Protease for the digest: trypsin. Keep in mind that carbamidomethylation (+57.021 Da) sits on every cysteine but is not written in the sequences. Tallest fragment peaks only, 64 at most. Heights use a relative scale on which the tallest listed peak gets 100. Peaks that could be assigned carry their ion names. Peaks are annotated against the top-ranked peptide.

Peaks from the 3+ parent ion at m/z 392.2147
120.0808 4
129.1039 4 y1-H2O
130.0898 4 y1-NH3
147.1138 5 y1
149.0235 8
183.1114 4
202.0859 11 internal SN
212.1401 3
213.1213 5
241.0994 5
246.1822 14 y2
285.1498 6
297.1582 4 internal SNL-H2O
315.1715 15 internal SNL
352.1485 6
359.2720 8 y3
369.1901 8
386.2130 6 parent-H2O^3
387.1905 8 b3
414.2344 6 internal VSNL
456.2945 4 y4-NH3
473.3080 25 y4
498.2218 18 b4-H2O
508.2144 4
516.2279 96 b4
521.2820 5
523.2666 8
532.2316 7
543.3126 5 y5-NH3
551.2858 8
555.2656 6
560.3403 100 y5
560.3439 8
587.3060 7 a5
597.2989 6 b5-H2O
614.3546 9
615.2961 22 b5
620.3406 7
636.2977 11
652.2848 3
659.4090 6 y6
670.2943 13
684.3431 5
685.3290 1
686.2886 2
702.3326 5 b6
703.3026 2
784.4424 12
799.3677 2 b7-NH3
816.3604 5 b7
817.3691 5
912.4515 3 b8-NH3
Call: KEEEVSNLVK
Assignment confidence: 0.99
Elemental formula: C50H87N13O19 | Precursor mass error: -1.6 ppm | Share of listed intensity explained: 70% | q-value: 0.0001 | Order not shown by the fragments: K1-E3